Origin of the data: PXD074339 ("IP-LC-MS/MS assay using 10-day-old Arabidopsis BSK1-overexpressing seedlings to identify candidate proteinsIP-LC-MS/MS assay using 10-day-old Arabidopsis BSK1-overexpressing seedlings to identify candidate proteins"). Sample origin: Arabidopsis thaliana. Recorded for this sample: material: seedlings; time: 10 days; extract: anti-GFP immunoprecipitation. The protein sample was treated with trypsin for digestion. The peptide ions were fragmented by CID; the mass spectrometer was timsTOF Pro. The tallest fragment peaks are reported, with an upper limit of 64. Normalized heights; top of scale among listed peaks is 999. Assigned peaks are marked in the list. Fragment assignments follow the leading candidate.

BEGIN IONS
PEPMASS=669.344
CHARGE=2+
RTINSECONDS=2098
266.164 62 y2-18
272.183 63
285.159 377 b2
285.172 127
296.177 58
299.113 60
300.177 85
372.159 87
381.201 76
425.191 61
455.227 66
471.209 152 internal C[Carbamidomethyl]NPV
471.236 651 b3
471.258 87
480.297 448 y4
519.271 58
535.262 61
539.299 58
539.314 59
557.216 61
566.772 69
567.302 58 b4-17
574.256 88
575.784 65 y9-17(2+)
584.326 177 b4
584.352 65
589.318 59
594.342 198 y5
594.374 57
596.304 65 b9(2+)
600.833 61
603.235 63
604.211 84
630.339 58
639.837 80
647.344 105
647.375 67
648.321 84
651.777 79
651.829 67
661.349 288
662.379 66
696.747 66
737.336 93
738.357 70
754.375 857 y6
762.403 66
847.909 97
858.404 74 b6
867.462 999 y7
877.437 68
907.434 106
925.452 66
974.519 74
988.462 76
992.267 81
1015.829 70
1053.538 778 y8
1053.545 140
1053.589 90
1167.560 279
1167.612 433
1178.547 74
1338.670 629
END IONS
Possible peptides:
1. [Carbamidomethyl]-INWIC[Carbamidomethyl]NPVHK, likely
Neutral mass: 1336.673 Da